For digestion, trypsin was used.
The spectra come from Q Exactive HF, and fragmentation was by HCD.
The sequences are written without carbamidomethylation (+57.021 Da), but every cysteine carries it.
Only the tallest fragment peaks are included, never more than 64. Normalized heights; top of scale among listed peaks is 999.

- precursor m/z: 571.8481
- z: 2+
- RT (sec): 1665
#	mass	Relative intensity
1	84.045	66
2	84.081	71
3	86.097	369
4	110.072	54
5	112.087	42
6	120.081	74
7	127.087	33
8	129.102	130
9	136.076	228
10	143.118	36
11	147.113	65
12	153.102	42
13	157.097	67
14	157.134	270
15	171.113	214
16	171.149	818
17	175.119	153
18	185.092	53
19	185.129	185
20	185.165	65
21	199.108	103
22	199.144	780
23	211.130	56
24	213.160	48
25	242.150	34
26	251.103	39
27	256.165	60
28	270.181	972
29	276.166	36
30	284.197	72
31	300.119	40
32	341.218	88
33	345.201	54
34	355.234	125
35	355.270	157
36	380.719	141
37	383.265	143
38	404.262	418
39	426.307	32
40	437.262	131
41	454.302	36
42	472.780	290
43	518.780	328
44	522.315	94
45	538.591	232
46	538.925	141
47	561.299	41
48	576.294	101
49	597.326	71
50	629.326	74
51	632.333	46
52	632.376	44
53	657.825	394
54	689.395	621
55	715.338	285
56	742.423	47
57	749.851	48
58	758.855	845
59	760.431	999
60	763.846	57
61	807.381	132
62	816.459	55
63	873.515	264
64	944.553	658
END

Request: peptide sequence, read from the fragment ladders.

Precursor m/z = 571.8481, charge = 2+, neutral mass = 1141.682 Da.

The y series goes from the C-terminus, and its starting value is water plus a proton (19.018):
y1 147.113: +128.095 = K
y3 404.262: +257.149 = a gap (could be E + K, or R + T, in either order)
y5 632.376: +228.114 = a gap (could be D + L/I, or E + V, in either order)
y6 689.395: +57.019 = G
y7 760.431: +71.036 = A
y8 873.515: +113.084 = L/I
y9 944.553: +71.038 = A
Subtracting the last y ion from MH+: 198.14 = perhaps V + V

b series read N-terminus first; origin at a proton (1.007):
b2 199.144: +198.137 = perhaps V + V
b3 270.181: +71.037 = A
b4 383.265: +113.084 = L/I
b5 454.302: +71.037 = A

The steps fix <198.137>ALAG<228.114><257.149>K, where a mass stands for residues that they leave open. Any L could be I.

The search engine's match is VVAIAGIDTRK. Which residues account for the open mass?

- VV: calculated 198.137, observed 198.137
- ID: calculated 228.111, observed 228.114
- TR: calculated 257.149, observed 257.149
Calculated mass 1141.682 Da; observed 1141.682 Da.

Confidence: 99%
Explained peaks:
- 84.081: immonium K-17
- 86.097: immonium L/I
- 112.087: immonium R-17
- 129.102: y1-18
- 143.118: internal-VA-28
- 147.113: y1
- 157.134: internal-AI-28
- 171.113: internal-VA
- 171.149: a2
- 185.129: internal-AI
- 199.144: b2
- 242.150: internal-IAG
- 256.165: internal-AIA
- 270.181: b3
- 284.197: internal-VAI
- 345.201: y6^2
- 355.234: internal-VAIA
- 355.270: a4
- 380.719: y7^2
- 383.265: b4
- 404.262: y3
- 426.307: a5
- 437.262: y8^2
- 454.302: b5
- 472.780: y9^2
- 522.315: y10^2
- 632.376: y5
- 689.395: y6
- 742.423: y7-18
- 760.431: y7
- 873.515: y8
- 944.553: y9